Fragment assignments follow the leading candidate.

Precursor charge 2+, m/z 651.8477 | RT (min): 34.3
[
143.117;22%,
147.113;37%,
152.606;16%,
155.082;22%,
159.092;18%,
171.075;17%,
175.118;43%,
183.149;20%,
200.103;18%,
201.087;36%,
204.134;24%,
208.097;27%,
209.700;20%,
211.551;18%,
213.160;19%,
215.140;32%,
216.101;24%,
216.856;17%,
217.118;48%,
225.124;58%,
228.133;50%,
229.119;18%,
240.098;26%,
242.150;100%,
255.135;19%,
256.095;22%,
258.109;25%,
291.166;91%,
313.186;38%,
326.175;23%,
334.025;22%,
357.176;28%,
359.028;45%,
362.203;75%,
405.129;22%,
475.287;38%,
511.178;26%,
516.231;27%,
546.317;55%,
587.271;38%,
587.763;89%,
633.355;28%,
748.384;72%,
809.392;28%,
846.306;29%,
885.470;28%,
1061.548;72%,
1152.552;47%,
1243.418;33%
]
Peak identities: {"147.113": "y1", "204.134": "y2", "225.124": "b2-NH3", "242.150": "b2", "291.166": "y3", "313.186": "b3", "362.203": "y4", "475.287": "y5", "633.355": "y7", "748.384": "y8", "1061.548": "y11"}
Proposed peptide: LQAEIDSAIASGK [99%]
Elemental formula: C55H95N15O21; Matched intensity: 36%; Bond coverage: 9 of 12; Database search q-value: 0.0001; Protein match: Cytochrome P450 monooxygenase ABA1 (MMYC01_208715, A0A175VTK3); Species: Madurella mycetomatis; Measured neutral mass: 1301.681 Da; Order not fixed by the main ion series: L1-Q2, E4-I5, S7-A8

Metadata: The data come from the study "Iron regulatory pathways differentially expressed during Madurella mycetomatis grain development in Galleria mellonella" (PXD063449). Sampled organism(s): Madurella mycetomatis. Sample details: strain: MM55; material: mycelia; treatment: iron limitation; time: 7 days; medium: iron-deplete yeast nitrogen base with glucose and glutamine, pH 6.5; extract: SDS lysate, FASP tryptic digest. The sample was digested using trypsin. Acquisition details: instrument Q Exactive, fragmentation HCD.